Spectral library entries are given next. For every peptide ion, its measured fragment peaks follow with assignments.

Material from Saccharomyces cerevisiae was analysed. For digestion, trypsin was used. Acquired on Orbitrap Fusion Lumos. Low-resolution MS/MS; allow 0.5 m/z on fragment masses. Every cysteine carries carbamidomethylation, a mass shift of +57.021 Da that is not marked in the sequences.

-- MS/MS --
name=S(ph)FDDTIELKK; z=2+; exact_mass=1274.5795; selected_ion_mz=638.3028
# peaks
- 129.19, 97
- 130.07, 37
- 136.15, 22
- 147.07, 54 <y1>
- 159.07, 23
- 159.98, 18
- 187.11, 18
- 189.07, 100
- 215.10, 25
- 217.16, 39 <b2-H3PO4>
- 231.03, 22
- 242.30, 21
- 243.21, 25
- 275.18, 33 <y2>
- 287.11, 31 <a2>
- 312.26, 20
- 314.11, 27
- 332.15, 86 <b3-H3PO4>
- 333.18, 19
- 360.30, 18
- 388.33, 29 <y3>
- 389.37, 20
- 407.02, 20
- 447.13, 26 <b4-H3PO4>
- 459.10, 27
- 484.20, 20
- 517.40, 29 <y4>
- 522.42, 25
- 523.37, 37
- 530.20, 21
- 532.50, 20
- 540.35, 67
- 548.30, 18 <b5-H3PO4>
- 566.21, 20
- 572.18, 18
- 589.57, 63 <precursor-H3PO4 2+>
- 630.37, 24 <y5>
- 731.39, 32 <y6>
- 846.61, 36 <y7>
- 961.42, 55 <y8>
Probability correct: 0.99

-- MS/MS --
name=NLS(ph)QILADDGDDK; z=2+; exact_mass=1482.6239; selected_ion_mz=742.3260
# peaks
- 129.09, 39 <y1-H2O>
- 130.06, 28
- 147.03, 24 <y1>
- 183.03, 35
- 185.12, 23
- 199.19, 25
- 200.16, 62 <a2>
- 201.12, 24
- 211.09, 27 <b2-NH3>
- 228.08, 55 <b2>
- 244.19, 23 <y2-H2O>
- 262.11, 63 <y2>
- 263.14, 28
- 280.08, 39
- 297.19, 81 <b3-H3PO4>
- 299.39, 21
- 311.19, 28
- 340.96, 24
- 377.15, 23 <y3>
- 385.21, 24
- 408.17, 22
- 409.09, 22
- 424.29, 21
- 425.22, 31 <b4-H3PO4>
- 434.16, 64 <y4>
- 435.58, 26
- 504.22, 28
- 510.28, 41
- 522.14, 23
- 538.53, 30
- 549.27, 60 <y5>
- 617.84, 26
- 641.55, 45
- 664.15, 52 <y6>
- 735.33, 71 <y7>
- 848.31, 100 <y8>
- 849.36, 43 <y8 13C>
- 961.46, 32 <y9>
- 1089.59, 22 <y10>
- 1158.51, 24 <y11-H3PO4>
Probability correct: 0.99